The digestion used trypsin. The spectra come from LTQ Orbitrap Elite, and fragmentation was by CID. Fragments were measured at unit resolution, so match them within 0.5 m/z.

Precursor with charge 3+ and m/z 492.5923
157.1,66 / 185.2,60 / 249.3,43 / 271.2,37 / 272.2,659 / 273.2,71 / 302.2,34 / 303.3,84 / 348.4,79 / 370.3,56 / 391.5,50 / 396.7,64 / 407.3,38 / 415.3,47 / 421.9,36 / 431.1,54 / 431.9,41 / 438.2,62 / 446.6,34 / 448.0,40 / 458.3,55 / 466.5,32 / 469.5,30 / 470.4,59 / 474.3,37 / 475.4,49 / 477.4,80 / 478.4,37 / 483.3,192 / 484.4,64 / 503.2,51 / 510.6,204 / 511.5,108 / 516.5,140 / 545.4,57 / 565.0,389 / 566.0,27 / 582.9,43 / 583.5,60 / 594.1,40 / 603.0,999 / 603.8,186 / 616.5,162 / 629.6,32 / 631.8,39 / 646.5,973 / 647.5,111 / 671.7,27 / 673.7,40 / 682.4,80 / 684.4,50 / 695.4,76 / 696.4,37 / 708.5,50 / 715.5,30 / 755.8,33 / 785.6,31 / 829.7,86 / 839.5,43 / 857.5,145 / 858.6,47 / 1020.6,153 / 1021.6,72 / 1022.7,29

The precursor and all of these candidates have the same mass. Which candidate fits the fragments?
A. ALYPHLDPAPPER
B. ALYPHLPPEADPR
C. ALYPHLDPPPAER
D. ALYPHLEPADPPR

B

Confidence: confident
Fragment ions: 272.2 -> y2, 458.3 -> y4, 684.4 -> y6, 448.0 -> y8++, 516.5 -> y9++, 565.0 -> y10++, 646.5 -> y11++, 185.2 -> b2, 695.4 -> b6, 545.4 -> b10++, 603.0 -> b11++, 696.4 -> b6 isotope